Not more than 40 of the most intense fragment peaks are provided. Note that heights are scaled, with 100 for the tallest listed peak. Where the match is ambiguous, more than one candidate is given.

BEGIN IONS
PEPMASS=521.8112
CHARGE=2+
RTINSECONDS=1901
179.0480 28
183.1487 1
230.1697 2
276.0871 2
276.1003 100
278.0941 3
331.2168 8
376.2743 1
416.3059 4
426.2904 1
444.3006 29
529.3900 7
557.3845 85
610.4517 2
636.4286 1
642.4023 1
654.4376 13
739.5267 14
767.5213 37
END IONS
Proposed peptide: [+229.1629]-TLIPLPC[+57.0215], 99%
PTMs: a TMT 6/10/11-plex tag on the N-terminus and carbamidomethylation on C7; Intensity explained: 97%; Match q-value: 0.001; Protein match: Rhodanese domain-containing protein (CTHT_0072010, G0SFT0); Protein positions: 38-44; Organism: Chaetomium thermophilum; Measured neutral mass: 1041.608 Da; Specificity: one end was not made by the enzyme
Ion assignments: y1 = 179.0480, tag ion = 230.1697, y2 = 276.1003, b1 = 331.2168, a2 = 416.3059, b2-H2O = 426.2904, b2 = 444.3006, a3 = 529.3900, b3 = 557.3845, b4-H2O = 636.4286, b4 = 654.4376, a5 = 739.5267, b5 = 767.5213

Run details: Sample species: Thermochaetoides thermophila. The sample: strain: CGMCC 3.17990; material: mycelium; medium: CCM medium; time: 3 days growth; temperature: 30, 50 and 55 °C mixed in one TMT set; fraction: 2. Digestion of the proteins employed trypsin. The mass spectrometer used was Q Exactive Plus, with HCD as the fragmentation method.